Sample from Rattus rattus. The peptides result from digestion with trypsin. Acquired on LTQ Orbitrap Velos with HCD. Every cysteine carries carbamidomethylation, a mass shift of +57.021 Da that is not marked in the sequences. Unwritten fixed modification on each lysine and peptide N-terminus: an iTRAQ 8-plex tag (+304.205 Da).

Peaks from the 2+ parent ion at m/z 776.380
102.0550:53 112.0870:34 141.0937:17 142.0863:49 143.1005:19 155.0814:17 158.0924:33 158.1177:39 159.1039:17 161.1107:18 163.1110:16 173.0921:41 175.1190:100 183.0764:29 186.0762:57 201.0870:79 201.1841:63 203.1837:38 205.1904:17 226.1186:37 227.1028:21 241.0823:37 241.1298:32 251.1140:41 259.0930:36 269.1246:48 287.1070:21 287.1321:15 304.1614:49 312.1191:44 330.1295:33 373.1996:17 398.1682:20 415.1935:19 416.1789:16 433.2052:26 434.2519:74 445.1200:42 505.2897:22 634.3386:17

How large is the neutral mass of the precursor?
The value is 1550.745 Da, the product of (m/z − 1.00728) and 2.

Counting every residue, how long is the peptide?
It has 10 residues.

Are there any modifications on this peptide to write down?
No, none to report.

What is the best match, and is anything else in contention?
EAEEAEREER
ID confidence: very high, 99%

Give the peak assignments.
175.12: y1+
304.16: y2+
433.21: y3+
434.25: b1+
505.29: b2+
634.34: b3+
158.09: y1-NH3+
287.13: y2-NH3+
415.19: y3-H2O+
416.18: y3-NH3+
312.12: int. AEE-H2O
330.13: int. AEE
102.06: immonium E
112.09: immonium R-NH3

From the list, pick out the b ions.
b1, b2 and b3.

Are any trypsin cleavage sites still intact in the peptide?
1, after R7.

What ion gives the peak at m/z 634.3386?
m/z 634.3386 is due to b3+, that is, the first 3 residues (EAE), charge 1+.

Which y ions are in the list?
y1, y2 and y3.